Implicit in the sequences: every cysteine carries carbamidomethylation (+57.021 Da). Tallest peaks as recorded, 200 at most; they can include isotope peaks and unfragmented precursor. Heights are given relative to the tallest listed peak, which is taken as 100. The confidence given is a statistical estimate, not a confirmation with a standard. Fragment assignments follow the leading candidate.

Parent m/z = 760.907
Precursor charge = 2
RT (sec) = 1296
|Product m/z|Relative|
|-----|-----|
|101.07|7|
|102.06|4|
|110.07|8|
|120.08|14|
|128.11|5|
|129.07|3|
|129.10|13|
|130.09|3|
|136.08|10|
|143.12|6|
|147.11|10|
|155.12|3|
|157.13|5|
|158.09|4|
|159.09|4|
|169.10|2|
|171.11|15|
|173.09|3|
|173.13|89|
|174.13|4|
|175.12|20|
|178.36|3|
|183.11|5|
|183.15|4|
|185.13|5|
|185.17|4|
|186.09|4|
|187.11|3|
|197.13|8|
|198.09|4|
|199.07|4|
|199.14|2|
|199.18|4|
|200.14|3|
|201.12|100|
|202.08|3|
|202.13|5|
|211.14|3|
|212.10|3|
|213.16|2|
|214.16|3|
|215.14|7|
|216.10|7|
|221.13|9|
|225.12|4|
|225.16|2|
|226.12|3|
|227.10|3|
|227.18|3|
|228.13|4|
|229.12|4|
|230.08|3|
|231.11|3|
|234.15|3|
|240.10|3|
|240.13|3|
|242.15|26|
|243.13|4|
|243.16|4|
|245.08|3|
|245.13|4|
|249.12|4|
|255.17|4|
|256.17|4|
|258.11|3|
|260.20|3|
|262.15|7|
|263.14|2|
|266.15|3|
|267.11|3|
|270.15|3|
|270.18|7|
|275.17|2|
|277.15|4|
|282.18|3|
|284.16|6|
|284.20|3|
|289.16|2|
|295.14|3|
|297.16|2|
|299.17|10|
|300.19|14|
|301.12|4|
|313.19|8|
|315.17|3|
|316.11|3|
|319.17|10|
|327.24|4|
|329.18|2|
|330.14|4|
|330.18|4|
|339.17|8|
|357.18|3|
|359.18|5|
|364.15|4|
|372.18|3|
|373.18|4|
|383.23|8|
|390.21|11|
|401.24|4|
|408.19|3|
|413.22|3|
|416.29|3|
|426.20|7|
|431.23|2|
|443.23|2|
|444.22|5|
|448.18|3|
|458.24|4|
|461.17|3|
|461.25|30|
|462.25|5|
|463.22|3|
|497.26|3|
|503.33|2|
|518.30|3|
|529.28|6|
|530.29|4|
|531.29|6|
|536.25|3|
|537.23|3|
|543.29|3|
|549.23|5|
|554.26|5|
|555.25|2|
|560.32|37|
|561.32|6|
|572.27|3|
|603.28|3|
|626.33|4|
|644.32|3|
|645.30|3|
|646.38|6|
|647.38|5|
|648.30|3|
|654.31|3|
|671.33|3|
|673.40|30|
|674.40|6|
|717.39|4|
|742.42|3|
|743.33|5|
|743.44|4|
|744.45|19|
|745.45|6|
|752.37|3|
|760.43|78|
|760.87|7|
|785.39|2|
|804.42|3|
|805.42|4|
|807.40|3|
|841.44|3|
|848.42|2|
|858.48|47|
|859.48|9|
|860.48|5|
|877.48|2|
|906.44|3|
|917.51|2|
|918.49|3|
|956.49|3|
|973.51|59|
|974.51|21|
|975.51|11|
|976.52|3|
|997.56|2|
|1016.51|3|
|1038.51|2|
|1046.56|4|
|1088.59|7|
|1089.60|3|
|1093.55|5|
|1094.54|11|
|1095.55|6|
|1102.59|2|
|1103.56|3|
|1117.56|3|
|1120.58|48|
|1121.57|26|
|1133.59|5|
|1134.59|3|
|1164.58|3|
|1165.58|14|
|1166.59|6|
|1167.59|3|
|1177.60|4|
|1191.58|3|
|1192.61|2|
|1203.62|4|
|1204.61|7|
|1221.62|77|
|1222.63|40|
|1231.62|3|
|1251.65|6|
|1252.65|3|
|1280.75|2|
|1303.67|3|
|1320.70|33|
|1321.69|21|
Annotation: 175.12 = y1 +R, 262.15 = y2 +S, 319.17 = y3 +G, 390.21 = y4 +A, 461.25 = y5 +A, 560.32 = y6 +V, 673.40 = y7 +I, 858.48 = y9 +NA, 973.51 = y10 +D, 1120.58 = y11 +F, 1221.62 = y12 +T, 1320.70 = y13 +V, 201.12 = b2 +TV, 300.19 = b3 +V, 401.24 = b4 +T, 848.42 = b8, 158.09 = y1-NH3, 373.18 = y4-NH3, 443.23 = y5-H2O, 444.22 = y5-NH3, 543.29 = y6-NH3, 956.49 = y10-NH3, 1103.56 = y11-NH3, 1203.62 = y12-H2O, 1303.67 = y13-NH3, 183.11 = b2-H2O, 282.18 = b3-H2O, 383.23 = b4-H2O, 173.13 = a2, 101.07 = internal AG-CO, 129.07 = internal AG, 143.12 = internal VA-CO, 157.13 = internal AI-CO, 171.11 = internal VA, 185.13 = internal AI, 185.17 = internal IV-CO, 186.09 = internal NA, 198.09 = internal AGS-H2O, 199.14 = internal VV, 202.08 = internal DN-CO, 213.16 = internal IV, 216.10 = internal AGS, 221.13 = internal TF-CO, 230.08 = internal DN, 231.11 = internal TF-H2O, 242.15 = internal VAA, 249.12 = internal TF, 284.20 = internal AIV, 299.17 = internal NAI, 301.12 = internal DNA, 364.15 = internal TFD, 463.22 = internal VTFD, 120.08 = imm. F, 174.13 = a2 isotope, 202.13 = b2 isotope, 243.16 = internal VAA isotope, 462.25 = y5 isotope, 561.32 = y6 isotope, 674.40 = y7 isotope, 859.48 = y9 isotope, 974.51 = y10 isotope, 975.51 = y10 2nd isotope, 1121.57 = y11 isotope, 1222.63 = y12 isotope, 1321.69 = y13 isotope
Putative IDs:
1. TVVTFDNAIVAAGSR (confident)
Mods: none; Elemental formula: C66H109N19O22; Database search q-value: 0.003; Protein match: Dihydrolipoyl dehydrogenase (lpd, Q9KPF6); Position in protein: 134-148; Residues whose order the peaks leave open: T1-V2, N7-A8

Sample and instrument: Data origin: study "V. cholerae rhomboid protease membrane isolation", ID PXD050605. Material from Vibrio cholerae O1 biovar El Tor str. N16961 was analysed. Experimental condition: strain: N16961; material: membrane fraction; fraction: gel band 10. Proteins were digested with trypsin. MS instrument: Orbitrap Fusion Lumos.